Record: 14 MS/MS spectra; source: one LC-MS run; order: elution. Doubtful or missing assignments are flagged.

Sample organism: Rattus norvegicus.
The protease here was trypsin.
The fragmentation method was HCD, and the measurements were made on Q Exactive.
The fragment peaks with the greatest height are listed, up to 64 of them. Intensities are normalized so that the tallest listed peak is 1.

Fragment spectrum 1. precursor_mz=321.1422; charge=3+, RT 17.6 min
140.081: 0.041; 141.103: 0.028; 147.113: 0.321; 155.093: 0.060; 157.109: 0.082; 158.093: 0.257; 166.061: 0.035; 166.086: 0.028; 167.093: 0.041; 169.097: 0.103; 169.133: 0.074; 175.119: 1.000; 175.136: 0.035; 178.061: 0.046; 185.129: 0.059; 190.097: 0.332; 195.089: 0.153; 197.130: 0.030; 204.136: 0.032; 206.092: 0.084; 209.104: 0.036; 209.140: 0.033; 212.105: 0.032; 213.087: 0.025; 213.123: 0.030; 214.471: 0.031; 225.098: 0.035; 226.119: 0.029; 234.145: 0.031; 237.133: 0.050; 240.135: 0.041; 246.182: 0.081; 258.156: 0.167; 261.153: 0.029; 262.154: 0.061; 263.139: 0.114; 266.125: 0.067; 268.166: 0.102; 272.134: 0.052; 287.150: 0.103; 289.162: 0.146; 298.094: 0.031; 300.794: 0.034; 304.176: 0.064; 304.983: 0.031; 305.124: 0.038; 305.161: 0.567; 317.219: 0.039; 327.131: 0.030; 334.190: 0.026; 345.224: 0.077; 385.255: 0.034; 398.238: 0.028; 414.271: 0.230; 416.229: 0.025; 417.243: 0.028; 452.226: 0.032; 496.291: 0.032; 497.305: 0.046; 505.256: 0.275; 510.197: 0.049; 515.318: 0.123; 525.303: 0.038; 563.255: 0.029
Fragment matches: 175.119: y1 +R; 289.162: y2 +N; 452.226: y3 +Y; 195.089: b2 +GH; 266.125: b3 +A; 510.197: b5 +ED; 157.109: y1-H2O; 158.093: y1-NH3; 272.134: y2-NH3; 167.093: a2
What it could be:
1. GHAEDYNR [98%]
Chemical formula: C39H56N14O15 | Share of listed intensity explained: 31% | Cleavages seen: 5 of 7

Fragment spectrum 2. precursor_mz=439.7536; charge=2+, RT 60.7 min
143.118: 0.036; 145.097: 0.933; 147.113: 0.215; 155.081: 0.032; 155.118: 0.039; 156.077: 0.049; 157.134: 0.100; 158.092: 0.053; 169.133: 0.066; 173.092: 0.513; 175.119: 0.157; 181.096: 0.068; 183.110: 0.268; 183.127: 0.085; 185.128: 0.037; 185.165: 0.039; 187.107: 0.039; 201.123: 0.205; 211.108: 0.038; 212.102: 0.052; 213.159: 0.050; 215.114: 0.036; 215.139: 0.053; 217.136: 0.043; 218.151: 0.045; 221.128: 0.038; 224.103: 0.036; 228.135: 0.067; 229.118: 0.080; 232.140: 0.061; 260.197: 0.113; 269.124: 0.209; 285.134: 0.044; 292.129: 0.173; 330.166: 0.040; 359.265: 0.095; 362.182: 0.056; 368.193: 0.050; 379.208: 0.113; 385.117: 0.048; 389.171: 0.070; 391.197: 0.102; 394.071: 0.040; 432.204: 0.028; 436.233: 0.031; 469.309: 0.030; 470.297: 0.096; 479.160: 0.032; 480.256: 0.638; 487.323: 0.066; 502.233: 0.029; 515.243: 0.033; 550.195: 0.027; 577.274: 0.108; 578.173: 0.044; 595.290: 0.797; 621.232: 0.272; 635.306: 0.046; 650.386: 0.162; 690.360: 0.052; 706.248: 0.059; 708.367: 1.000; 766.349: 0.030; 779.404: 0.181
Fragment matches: 147.113: y1 +K; 260.197: y2 +L; 359.265: y3 +V; 487.323: y4 +Q; 650.386: y5 +Y; 229.118: b2 +EV; 469.309: y4-H2O; 470.297: y4-NH3; 211.108: b2-H2O; 502.233: b4-H2O; 201.123: a2
What it could be:
1. EVYQVLK [90%]
Chemical formula: C41H67N9O12 | Share of listed intensity explained: 13% | Cleavages seen: 5 of 6

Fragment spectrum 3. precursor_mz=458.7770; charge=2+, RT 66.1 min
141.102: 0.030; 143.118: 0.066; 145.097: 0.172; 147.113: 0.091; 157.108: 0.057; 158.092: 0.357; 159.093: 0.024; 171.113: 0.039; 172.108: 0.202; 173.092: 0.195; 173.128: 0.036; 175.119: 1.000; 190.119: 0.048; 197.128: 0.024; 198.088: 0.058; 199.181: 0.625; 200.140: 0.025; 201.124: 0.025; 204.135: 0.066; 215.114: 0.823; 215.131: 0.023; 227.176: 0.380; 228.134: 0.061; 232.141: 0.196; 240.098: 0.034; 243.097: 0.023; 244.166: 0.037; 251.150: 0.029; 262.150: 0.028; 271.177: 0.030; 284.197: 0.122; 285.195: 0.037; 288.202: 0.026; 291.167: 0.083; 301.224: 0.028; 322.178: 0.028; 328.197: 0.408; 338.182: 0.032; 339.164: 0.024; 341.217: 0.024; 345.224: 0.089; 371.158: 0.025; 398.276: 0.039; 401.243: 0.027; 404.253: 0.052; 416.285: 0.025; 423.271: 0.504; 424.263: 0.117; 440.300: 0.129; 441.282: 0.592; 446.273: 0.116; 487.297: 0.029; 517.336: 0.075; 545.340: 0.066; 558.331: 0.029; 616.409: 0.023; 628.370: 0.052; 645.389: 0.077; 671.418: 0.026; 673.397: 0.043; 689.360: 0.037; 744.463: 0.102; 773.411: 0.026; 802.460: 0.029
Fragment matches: 147.113: y1 +K; 204.135: y2 +G; 291.167: y3 +S; 404.253: y4 +L; 517.336: y5 +L; 645.389: y6 +Q; 744.463: y7 +V; 173.092: b2 +TA; 628.370: y6-NH3; 145.097: a2; 244.166: a3
What it could be:
1. TAVQLLSGK [90%]
Chemical formula: C40H73N11O13 | Share of listed intensity explained: 13% | Cleavages seen: 7 of 8

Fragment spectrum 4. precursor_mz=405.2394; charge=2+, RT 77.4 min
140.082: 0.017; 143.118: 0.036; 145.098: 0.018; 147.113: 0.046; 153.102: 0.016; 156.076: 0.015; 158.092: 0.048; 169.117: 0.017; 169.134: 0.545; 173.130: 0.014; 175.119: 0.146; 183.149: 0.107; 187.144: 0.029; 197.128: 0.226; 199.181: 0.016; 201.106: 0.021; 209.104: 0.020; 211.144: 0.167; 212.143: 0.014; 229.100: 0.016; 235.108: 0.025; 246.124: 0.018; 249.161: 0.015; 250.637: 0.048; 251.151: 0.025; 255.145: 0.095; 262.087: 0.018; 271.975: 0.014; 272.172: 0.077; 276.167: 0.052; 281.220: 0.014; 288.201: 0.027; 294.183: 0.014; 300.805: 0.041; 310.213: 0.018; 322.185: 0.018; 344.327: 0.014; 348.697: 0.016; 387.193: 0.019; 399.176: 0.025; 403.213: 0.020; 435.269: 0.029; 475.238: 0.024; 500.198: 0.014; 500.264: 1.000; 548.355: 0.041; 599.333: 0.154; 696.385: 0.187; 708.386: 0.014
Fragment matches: 175.119: y1 +R; 272.172: y2 +P; 403.213: y3 +M; 500.264: y4 +P; 250.637: y4++; 599.333: y5 +V; 696.385: y6 +P; 348.697: y6++; 211.144: b2 +IP; 310.213: b3 +V; 158.092: y1-NH3; 255.145: y2-NH3; 183.149: a2; 169.134: internal PV-CO; 197.128: internal PV; 201.106: internal PM-CO; 229.100: internal PM; 294.183: internal PVP
What it could be:
1. IPVPMPR [99%]
Chemical formula: C37H64N10O8S | Share of listed intensity explained: 80% | Cleavages seen: 6 of 6

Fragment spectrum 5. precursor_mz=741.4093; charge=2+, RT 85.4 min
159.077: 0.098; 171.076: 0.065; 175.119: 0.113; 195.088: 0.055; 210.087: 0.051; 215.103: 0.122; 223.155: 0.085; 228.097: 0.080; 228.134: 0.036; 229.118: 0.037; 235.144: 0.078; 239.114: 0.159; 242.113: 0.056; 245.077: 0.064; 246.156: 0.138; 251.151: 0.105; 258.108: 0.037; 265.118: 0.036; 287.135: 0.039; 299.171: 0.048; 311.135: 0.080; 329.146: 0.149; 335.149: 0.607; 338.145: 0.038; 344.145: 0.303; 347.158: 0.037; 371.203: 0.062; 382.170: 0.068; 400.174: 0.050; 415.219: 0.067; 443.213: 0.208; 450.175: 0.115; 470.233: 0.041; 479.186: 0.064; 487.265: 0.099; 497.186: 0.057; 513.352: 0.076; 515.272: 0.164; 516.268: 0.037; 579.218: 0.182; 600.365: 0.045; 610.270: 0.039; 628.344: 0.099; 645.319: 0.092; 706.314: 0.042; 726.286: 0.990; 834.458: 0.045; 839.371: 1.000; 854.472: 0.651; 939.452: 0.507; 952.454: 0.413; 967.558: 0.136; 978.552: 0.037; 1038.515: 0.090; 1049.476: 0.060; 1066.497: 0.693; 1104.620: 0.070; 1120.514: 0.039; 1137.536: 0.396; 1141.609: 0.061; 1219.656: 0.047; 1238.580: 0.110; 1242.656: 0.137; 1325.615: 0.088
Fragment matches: 175.119: y1 +R; 513.352: y4 +LKP; 854.472: y7 +PED; 967.558: y8 +I; 1104.620: y9 +H; 265.118: b2 +YT; 628.344: b5 +IHI
What it could be:
1. YTIHIPEDLKPR [90%]
Chemical formula: C68H108N18O19 | Share of listed intensity explained: 12% | Cleavages seen: 6 of 11
Probably mixed in: ASSTANLIFEDC[Carbamidomethyl]R (2+, m/z 742.35): 159.077: b2; 335.149: y2; 347.158: b4; 450.175: y3; 579.218: y4; 645.319: b7; 726.286: y5; 839.371: y6; 952.454: y7; 1066.497: y8; 1137.536: y9; 1238.580: y10; 1325.615: y11

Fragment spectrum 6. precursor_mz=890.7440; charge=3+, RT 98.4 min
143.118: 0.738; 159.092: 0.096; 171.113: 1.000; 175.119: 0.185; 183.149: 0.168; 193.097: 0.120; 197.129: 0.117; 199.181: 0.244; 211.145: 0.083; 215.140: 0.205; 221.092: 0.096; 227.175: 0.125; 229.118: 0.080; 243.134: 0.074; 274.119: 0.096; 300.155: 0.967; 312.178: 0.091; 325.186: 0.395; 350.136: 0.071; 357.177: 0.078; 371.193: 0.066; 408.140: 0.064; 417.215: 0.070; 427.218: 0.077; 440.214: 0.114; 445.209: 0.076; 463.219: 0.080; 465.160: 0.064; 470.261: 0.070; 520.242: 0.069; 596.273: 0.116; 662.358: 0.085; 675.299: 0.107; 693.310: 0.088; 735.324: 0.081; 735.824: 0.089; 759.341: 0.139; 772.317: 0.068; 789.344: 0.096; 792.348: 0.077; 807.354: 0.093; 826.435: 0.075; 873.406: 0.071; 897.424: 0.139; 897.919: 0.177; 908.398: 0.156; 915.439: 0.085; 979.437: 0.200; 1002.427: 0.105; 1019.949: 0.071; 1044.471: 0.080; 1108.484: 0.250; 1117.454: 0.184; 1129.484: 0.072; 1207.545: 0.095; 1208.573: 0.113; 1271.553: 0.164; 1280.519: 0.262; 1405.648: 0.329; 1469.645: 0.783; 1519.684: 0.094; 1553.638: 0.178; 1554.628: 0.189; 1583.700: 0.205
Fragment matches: 175.119: y1 +R; 312.178: y2 +H; 693.310: y5 +AM[Oxidation]Y; 807.354: y6 +N; 908.398: y7 +T; 979.437: y8 +A; 1108.484: y9 +E; 1271.553: y10 +Y; 1469.645: y12 +PT; 735.324: y12++; 1583.700: y13 +N; 792.348: y13++; 897.424: y15++ +PI; 1129.484: y19++; 171.113: b2 +AV; 300.155: b3 +E; 470.261: b5 +IG; 915.439: y8-CH4SO; 1207.545: y10-CH4SO; 1405.648: y12-CH4SO; 1519.684: y13-CH4SO; 143.118: a2; 183.149: internal PI-CO; 193.097: internal GY-CO; 211.145: internal PI; 215.140: internal EI-CO; 221.092: internal GY; 229.118: internal VE; 243.134: internal EI; 325.186: internal PIN; 350.136: internal GYE; 408.140: internal YED; 440.214: internal DPIN; 463.219: internal EIGY; 465.160: internal GYED; 735.824: y12++ 13C; 897.919: y15++ 13C
What it could be:
1. AVEIGYEDPINPTYEATNAM[Oxidation]YHR [99%]
Chemical formula: C117H172N30O40S | Share of listed intensity explained: 72% | Cleavages seen: 15 of 22
Probably mixed in: LISWYDNEYGYSNR (2+, m/z 890.40): 227.175: b2; 596.273: y5; 759.341: y6; 1002.427: y8; 1117.454: y9; 1280.519: y10

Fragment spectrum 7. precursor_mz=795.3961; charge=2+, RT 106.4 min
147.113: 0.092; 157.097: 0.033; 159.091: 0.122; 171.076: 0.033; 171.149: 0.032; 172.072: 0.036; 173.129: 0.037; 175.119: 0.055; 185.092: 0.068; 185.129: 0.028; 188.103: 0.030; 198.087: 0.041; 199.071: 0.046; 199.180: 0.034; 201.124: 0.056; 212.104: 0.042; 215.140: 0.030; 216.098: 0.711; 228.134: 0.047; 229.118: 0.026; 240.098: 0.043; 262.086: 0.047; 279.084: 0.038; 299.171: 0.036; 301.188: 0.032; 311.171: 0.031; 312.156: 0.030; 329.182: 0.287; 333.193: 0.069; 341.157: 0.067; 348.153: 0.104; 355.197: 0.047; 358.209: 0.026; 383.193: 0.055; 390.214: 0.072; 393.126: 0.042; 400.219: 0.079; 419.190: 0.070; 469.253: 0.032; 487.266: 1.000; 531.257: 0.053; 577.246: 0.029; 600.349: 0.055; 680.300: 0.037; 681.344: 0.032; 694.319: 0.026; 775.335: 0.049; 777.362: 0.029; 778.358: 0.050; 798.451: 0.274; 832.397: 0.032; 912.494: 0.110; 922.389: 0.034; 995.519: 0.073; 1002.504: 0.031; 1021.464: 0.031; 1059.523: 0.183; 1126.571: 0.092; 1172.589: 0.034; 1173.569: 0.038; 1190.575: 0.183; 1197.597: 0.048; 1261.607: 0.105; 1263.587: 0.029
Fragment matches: 147.113: y1 +K; 333.193: y2 +W; 390.214: y3 +G; 487.266: y4 +P; 600.349: y5 +L; 798.451: y7 +PT; 912.494: y8 +N; 1059.523: y9 +M[Oxidation]; 1190.575: y10 +M; 1261.607: y11 +A; 216.098: b2 +TN; 329.182: b3 +L; 400.219: b4 +A; 531.257: b5 +M; 469.253: y4-H2O; 1126.571: y10-CH4SO; 198.087: b2-H2O; 199.071: b2-NH3; 311.171: b3-H2O; 312.156: b3-NH3; 383.193: b4-NH3; 188.103: a2; 301.188: a3; 185.129: internal LA; 212.104: internal NP; 215.140: internal TL; 228.134: internal NL; 262.086: internal M[Oxidation]N; 279.084: internal MM[Oxidation]; 299.171: internal NLA; 393.126: internal MM[Oxidation]N; 159.091: imm. W
What it could be:
1. TNLAMM[Oxidation]NPTLPGWK [99%]
Chemical formula: C70H112N18O20S2 | Share of listed intensity explained: 75% | Cleavages seen: 11 of 13

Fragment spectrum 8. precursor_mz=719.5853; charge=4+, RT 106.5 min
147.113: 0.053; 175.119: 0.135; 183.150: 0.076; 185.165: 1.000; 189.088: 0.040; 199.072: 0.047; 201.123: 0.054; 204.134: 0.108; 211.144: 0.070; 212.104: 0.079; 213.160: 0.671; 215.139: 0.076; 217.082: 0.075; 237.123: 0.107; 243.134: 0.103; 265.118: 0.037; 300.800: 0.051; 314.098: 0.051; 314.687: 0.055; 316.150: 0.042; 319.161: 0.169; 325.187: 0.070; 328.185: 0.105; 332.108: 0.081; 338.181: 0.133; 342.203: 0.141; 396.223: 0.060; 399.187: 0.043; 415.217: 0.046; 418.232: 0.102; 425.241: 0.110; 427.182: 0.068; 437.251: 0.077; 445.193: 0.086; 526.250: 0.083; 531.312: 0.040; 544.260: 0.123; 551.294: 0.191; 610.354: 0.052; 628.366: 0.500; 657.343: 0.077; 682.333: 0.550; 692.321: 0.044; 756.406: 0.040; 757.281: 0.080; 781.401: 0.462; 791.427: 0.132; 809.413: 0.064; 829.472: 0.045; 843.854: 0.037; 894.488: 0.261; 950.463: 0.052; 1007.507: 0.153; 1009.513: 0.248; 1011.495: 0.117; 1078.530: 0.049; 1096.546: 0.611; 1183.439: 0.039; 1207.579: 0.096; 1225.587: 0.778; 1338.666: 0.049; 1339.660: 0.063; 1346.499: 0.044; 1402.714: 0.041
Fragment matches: 147.113: y1 +K; 204.134: y2 +G; 319.161: y3 +D; 418.232: y4 +V; 531.312: y5 +L; 628.366: y6 +P; 314.687: y6++; 791.427: y7 +Y; 396.223: y7++; 1007.507: y9 +SE; 1078.530: y10 +A; 1402.714: y13 +PNL; 757.281: b7; 610.354: y6-H2O
What it could be:
1. GTHM[Oxidation]ENAYDFYKPNLASEYPLVDGK [90%]
Chemical formula: C129H187N31O42S | Share of listed intensity explained: 17% | Cleavages seen: 11 of 24
Probably mixed in: VLESDLVMNVYR (2+, m/z 719.37): 175.119: y1; 213.160: b2; 338.181: y2; 342.203: b3; 437.251: y3; 544.260: b5; 551.294: y4; 657.343: b6; 682.333: y5; 781.401: y6; 894.488: y7; 1009.513: y8; 1096.546: y9; 1225.587: y10; 1338.666: y11

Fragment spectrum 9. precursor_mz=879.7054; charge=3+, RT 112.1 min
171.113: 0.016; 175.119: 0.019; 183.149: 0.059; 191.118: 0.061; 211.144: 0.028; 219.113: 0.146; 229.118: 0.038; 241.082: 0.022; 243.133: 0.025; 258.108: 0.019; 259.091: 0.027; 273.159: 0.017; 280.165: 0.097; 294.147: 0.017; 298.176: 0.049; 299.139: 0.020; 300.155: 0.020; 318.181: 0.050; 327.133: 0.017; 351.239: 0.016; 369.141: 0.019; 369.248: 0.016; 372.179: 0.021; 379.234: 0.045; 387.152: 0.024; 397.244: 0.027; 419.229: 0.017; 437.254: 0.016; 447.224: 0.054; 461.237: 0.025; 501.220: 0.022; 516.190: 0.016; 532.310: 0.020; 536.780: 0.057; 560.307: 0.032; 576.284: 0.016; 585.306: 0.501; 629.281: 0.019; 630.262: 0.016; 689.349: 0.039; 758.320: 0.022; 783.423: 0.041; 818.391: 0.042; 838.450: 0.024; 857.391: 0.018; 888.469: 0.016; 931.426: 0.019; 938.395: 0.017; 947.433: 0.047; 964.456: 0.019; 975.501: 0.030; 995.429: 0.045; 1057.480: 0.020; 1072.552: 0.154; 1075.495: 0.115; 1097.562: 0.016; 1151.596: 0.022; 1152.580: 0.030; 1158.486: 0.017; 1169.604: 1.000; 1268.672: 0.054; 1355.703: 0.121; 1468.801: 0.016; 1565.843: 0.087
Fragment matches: 294.147: y2 +M[Oxidation]K; 938.395: y8; 995.429: y9 +G; 1158.486: y10 +Y; 327.133: b2 +YY; 461.237: y4-NH3; 931.426: y9-CH4SO; 299.139: a2
What it could be:
1. YYSSEYYYVGGFYGGC[Carbamidomethyl]NEALM[Oxidation]K [60%]
2. something else [40%]

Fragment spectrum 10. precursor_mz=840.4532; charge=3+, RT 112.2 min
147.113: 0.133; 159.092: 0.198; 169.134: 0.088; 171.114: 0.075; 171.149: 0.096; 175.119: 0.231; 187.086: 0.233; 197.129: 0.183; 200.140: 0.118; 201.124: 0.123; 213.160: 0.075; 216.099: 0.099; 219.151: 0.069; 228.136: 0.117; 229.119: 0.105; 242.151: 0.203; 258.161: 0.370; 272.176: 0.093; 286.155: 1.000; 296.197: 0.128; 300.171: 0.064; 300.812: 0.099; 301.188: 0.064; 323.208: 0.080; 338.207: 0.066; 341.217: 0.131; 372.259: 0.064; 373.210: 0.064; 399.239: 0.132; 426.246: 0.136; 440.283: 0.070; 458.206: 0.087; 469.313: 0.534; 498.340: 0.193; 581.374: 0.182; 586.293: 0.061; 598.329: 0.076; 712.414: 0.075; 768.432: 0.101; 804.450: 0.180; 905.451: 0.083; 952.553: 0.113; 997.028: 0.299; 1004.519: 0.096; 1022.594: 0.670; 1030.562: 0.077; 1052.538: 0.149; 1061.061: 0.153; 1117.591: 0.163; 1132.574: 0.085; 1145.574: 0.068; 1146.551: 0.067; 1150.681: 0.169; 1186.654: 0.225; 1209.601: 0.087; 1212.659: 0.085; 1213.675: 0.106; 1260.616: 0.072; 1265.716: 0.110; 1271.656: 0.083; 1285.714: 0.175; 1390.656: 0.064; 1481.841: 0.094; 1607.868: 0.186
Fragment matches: 175.119: y1 +R; 498.340: y4 +PLL; 1022.594: y9; 1150.681: y10 +K; 1607.868: y14; 804.450: y14++; 997.028: y18++; 1061.061: y19++ +Q; 1117.591: y20++ +L; 286.155: b2 +VW; 399.239: b3 +L; 1052.538: y19-NH3++; 258.161: a2; 201.124: internal TV; 228.136: internal QV; 229.119: internal VE; 242.151: internal LQ; 272.176: internal WL-CO; 300.171: internal WL; 458.206: internal PC[Carbamidomethyl]TV; 159.092: imm. W
What it could be:
1. VWLQGAQEPC[Carbamidomethyl]TVKPAQVEPLLR [90%]
Chemical formula: C113H183N31O32S | Share of listed intensity explained: 51% | Cleavages seen: 8 of 21
Probably mixed in: AKPVVSFIAGITAPPGR (2+, m/z 841.00): 200.140: b2; 426.246: y4; 598.329: y6; 768.432: y8; 952.553: y10; 1186.654: y12; 1481.841: y15

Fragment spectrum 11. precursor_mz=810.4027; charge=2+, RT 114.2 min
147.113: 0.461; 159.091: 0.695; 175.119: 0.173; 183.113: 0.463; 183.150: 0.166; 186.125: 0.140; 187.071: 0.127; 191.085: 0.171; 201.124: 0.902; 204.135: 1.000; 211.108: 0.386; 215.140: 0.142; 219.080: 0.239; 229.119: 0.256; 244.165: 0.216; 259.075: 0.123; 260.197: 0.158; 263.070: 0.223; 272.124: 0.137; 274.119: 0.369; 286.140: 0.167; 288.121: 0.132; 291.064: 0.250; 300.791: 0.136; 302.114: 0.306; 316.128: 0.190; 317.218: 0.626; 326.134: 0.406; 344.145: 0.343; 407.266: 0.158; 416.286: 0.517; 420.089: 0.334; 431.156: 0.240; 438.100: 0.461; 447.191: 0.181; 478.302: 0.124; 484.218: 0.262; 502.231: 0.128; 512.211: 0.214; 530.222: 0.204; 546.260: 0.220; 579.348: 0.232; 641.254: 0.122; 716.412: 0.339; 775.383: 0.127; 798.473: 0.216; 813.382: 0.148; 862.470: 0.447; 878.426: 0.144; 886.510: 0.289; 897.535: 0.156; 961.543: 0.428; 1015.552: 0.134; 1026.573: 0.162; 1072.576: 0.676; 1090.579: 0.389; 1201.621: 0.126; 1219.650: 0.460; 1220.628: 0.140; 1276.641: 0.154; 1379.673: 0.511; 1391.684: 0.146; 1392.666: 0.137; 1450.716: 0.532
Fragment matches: 147.113: y1 +K; 204.135: y2 +G; 317.218: y3 +I; 416.286: y4 +V; 862.470: y8; 961.543: y9 +V; 1090.579: y10 +E; 1391.684: y12 +DW; 229.119: b2 +EV; 344.145: b3 +D; 530.222: b4 +W; 186.125: y2-H2O; 798.473: y8-CH4SO; 897.535: y9-CH4SO; 1072.576: y10-H2O; 211.108: b2-H2O; 326.134: b3-H2O; 512.211: b4-H2O; 641.254: b5-H2O; 201.124: a2; 502.231: a4; 191.085: internal M[Oxidation]A-CO; 219.080: internal M[Oxidation]A; 274.119: internal DW-CO; 302.114: internal DW; 316.128: internal WE; 431.156: internal DWE; 447.191: internal VEM[Oxidation]A; 159.091: imm. W
What it could be:
1. EVDWEVEM[Oxidation]AVVIGK [99%]
Chemical formula: C72H114N16O24S | Share of listed intensity explained: 57% | Cleavages seen: 9 of 13

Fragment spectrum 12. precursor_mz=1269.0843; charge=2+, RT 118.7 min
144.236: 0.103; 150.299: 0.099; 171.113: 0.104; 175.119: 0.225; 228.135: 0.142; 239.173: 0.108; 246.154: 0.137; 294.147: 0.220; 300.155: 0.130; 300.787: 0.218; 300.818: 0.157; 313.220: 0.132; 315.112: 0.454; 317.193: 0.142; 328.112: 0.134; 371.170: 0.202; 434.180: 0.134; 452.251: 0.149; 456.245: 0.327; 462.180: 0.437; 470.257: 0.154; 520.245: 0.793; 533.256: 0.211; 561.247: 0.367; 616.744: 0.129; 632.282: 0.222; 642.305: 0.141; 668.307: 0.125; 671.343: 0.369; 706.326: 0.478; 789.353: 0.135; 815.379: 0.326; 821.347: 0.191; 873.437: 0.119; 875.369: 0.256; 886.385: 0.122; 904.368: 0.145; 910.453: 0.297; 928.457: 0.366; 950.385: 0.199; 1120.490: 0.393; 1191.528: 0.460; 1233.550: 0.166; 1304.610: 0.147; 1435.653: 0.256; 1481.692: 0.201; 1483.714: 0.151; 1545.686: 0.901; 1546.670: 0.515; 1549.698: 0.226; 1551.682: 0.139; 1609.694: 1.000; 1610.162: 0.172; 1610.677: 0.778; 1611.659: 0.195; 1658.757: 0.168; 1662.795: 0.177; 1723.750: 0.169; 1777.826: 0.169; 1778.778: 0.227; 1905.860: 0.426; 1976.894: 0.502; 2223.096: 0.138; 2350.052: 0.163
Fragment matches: 294.147: y2 +M[Oxidation]K; 520.245: y4 +PE; 706.326: y5 +W; 821.347: y6 +D; 950.385: y7 +E; 1609.694: y13; 171.113: b2 +GL; 228.135: b3 +G; 470.257: b5 +LE; 815.379: b8 +SEE; 928.457: b9 +L; 456.245: y4-CH4SO; 1233.550: y10-CH4SO; 1545.686: y13-CH4SO; 2350.052: y20-NH3; 452.251: b5-H2O; 910.453: b9-H2O; 300.155: internal GLE
What it could be:
1. GLGLESEELPSQM[Oxidation]SIEDWPEM[Oxidation]K [90%]
Chemical formula: C108H169N25O41S2 | Share of listed intensity explained: 36% | Cleavages seen: 10 of 21
Probably mixed in: PGC[Carbamidomethyl]FVAGADINMLASC[Carbamidomethyl]TTPQEAAR (2+, m/z 1269.08): 175.119: y1; 246.154: y2; 315.112: b3; 317.193: y3; 462.180: b4; 561.247: b5; 632.282: b6; 671.343: y6; 873.437: y8; 875.369: b9; 1662.795: y15; 1777.826: y16

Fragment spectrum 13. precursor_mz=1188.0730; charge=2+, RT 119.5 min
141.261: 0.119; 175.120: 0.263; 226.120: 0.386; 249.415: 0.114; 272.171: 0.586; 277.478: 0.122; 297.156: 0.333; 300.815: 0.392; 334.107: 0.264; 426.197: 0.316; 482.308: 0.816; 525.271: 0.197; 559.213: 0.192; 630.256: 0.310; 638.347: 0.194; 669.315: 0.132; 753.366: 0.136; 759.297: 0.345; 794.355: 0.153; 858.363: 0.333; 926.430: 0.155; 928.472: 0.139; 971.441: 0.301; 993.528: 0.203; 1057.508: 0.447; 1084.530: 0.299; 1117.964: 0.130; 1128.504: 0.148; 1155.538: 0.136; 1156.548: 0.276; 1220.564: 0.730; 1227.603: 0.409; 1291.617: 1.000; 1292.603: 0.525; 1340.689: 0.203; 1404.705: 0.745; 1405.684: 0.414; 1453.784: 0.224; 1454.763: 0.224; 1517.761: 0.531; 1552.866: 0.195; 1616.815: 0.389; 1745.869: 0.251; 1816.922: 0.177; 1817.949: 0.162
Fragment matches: 175.120: y1 +R; 272.171: y2 +P; 482.308: y4 +PL; 928.472: y8; 1057.508: y9 +E; 1220.564: y10 +Y; 1291.617: y11 +A; 1404.705: y12 +L; 1517.761: y13 +L; 1616.815: y14 +V; 1745.869: y15 +E; 1816.922: y16 +A; 334.107: b3 +AM[Oxidation]D; 559.213: b5 +PQ; 630.256: b6 +A; 759.297: b7 +E; 858.363: b8 +V; 971.441: b9 +L; 1084.530: b10 +L; 1227.603: y11-CH4SO; 1340.689: y12-CH4SO; 1453.784: y13-CH4SO; 226.120: internal PQ; 297.156: internal PQA; 426.197: internal PQAE; 638.347: internal PQAEVL
What it could be:
1. AM[Oxidation]DPQAEVLLAYEM[Oxidation]NGQPLPR [99%]
Chemical formula: C102H163N27O34S2 | Share of listed intensity explained: 72% | Cleavages seen: 13 of 20

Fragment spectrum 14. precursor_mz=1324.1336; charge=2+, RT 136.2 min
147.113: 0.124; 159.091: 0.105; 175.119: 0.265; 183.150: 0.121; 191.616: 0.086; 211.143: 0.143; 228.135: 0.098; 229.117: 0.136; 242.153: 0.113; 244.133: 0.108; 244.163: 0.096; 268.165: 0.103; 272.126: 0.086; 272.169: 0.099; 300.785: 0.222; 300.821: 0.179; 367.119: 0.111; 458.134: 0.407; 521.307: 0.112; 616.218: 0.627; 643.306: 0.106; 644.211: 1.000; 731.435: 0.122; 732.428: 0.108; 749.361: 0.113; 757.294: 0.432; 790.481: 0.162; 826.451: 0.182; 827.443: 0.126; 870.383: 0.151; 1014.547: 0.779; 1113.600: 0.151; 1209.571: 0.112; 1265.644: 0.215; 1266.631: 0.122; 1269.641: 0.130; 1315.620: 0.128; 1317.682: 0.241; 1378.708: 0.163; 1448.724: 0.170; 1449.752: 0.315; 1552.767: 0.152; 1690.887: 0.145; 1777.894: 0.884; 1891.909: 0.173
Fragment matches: 147.113: y1 +K; 731.435: y6; 1014.547: y9 +PAD; 1113.600: y10 +V; 1317.682: y12 +GF; 1448.724: y13 +M; 1777.894: y16 +PTM; 458.134: b4; 644.211: b5 +W; 757.294: b6 +L; 870.383: b7 +L; 616.218: a5; 1315.620: precursor-NH3++; 183.150: internal LP-CO; 211.143: internal LP; 229.117: internal VE; 268.165: internal VPA; 159.091: imm. W
What it could be:
1. [Gln->pyro-Glu]-QEC[Carbamidomethyl]GWLLPTMMGFVPADVELDKK [90%]
Chemical formula: C119H183N27O35S3 | Share of listed intensity explained: 60% | Cleavages seen: 10 of 22